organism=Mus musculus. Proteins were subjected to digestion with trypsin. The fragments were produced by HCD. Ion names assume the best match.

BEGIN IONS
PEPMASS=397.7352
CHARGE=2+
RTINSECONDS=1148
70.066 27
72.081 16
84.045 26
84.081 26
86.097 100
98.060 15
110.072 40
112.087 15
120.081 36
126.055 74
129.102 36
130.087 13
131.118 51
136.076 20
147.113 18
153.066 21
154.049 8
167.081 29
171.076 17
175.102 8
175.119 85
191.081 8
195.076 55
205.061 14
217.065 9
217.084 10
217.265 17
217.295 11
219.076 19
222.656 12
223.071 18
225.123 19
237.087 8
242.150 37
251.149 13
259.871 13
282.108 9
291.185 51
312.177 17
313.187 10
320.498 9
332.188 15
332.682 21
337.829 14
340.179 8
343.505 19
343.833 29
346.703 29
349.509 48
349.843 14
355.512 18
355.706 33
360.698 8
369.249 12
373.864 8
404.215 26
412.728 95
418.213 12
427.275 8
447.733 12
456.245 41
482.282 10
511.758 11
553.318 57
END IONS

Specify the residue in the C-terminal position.
R (arginine).

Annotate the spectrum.
| m/z | ion |
|---|---|
| 72.081 | immonium V |
| 84.045 | immonium Q-17 |
| 86.097 | immonium L/I |
| 110.072 | immonium H |
| 112.087 | immonium R-17 |
| 175.119 | y1 |
| 225.123 | b2-17 |
| 242.150 | b2 |
| 312.177 | y2 |
| 313.187 | b3 |
| 332.682 | y6-17^2 |
| 482.282 | y4 |
| 553.318 | y5 |

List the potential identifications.
1) LQAAVHR - 85%

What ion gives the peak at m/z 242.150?
The m/z 242.150 peak is b2, meaning the first 2 residues (LQ), charge 1+.

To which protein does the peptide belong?
Ribosome-releasing factor 2, mitochondrial (Gfm2, Q8R2Q4), residues 311 to 317.

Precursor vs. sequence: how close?
The expected m/z is 397.7352, making the error 0.0 ppm.